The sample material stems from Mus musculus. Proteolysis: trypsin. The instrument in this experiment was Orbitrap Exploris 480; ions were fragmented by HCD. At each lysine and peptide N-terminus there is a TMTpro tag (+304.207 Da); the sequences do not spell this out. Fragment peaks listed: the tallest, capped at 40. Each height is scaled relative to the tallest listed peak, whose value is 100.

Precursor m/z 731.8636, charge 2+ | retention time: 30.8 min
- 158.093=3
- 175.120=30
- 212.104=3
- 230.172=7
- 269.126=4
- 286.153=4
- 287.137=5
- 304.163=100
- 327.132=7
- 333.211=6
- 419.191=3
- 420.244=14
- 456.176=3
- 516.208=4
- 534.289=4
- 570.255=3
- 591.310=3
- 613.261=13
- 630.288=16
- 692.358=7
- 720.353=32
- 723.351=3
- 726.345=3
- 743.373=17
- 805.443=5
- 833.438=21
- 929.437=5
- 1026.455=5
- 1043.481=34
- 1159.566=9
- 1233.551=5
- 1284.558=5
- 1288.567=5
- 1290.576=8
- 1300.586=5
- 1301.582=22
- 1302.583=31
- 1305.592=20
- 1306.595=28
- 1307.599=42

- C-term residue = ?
  It is arginine (R).

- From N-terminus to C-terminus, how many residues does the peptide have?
  10 residues.

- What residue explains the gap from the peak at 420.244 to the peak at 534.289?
  They sit 114.045 apart, and that matches asparagine (N) (residue mass 114.043).

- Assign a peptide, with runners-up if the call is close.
  DNGELPNDER (99%)

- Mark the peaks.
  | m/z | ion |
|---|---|
| 158.093 | y1-NH3 |
| 175.120 | y1 |
| 212.104 | int(PN) |
| 286.153 | y2-H2O |
| 287.137 | y2-NH3 |
| 304.163 | y2 |
| 327.132 | int(PND) |
| 419.191 | y3 |
| 420.244 | b1 |
| 456.176 | int(PNDE) |
| 516.208 | y4-NH3 |
| 534.289 | b2 |
| 591.310 | b3 |
| 613.261 | y5-NH3 |
| 630.288 | y5 |
| 692.358 | a4 |
| 720.353 | b4 |
| 723.351 | precursor-NH3^2 |
| 726.345 | y6-NH3 |
| 743.373 | y6 |
| 805.443 | a5 |
| 833.438 | b5 |
| 929.437 | y8 |
| 1026.455 | y9-NH3 |
| 1043.481 | y9 |
| 1159.566 | b8 |

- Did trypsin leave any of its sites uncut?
  None present.